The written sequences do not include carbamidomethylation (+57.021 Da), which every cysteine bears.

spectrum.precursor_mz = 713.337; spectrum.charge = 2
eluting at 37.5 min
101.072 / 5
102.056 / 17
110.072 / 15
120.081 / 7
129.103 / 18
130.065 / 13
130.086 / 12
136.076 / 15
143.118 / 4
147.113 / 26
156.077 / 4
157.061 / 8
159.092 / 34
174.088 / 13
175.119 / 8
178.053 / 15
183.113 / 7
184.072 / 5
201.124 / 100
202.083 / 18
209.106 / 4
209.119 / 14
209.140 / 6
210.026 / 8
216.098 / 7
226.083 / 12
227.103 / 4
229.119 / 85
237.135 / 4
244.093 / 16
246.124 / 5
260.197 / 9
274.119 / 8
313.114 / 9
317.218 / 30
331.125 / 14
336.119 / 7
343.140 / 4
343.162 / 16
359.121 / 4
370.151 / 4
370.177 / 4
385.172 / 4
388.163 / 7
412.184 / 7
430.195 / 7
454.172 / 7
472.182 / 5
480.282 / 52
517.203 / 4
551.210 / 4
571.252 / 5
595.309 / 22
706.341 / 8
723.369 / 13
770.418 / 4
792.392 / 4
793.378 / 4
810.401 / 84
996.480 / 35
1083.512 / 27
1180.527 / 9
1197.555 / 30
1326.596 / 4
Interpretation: VENSWSQDYGLK
How sure: secure
Molecular formula: C63H92N16O22; Calculated mass: 1424.6572 Da; Cleavages seen: 11 of 11; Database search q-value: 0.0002
Ion assignments: 201.124 a2; 229.119 b2; 810.401 y7; 480.282 y4; 996.480 y8; 159.092 imm. W; 1197.555 y10; 317.218 y3; 1083.512 y9; 147.113 y1; 595.309 y5; 202.083 internal NS; 129.103 y1-H2O; 102.056 imm. E; 244.093 internal EN; 343.162 b3; 136.076 imm. Y; 331.125 internal ENS; 723.369 y6; 174.088 internal NS-CO; 130.086 y1-NH3; 226.083 internal EN-H2O; 313.114 internal ENS-H2O; 1180.527 y10-NH3; 260.197 y2; 274.119 internal SW; 706.341 y6-NH3; 216.098 internal SQ; 412.184 b4-H2O; 388.163 internal NSW; 336.119 internal DYG; 430.195 b4; 101.072 imm. Q; 246.124 internal SW-CO; 184.072 internal NS-H2O; 370.151 internal NSW-H2O; 1326.596 y11; 517.203 internal ENSW; 792.392 y7-H2O; 793.378 y7-NH3

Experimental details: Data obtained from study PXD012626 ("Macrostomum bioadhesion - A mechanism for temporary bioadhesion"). Sampled organism(s): Macrostomum lignano. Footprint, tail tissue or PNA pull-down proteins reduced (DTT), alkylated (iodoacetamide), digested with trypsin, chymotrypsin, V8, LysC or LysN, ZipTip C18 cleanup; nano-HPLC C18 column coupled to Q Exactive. The peptides result from digestion with trypsin. Spectra were acquired by HCD fragmentation; the instrument was Q Exactive.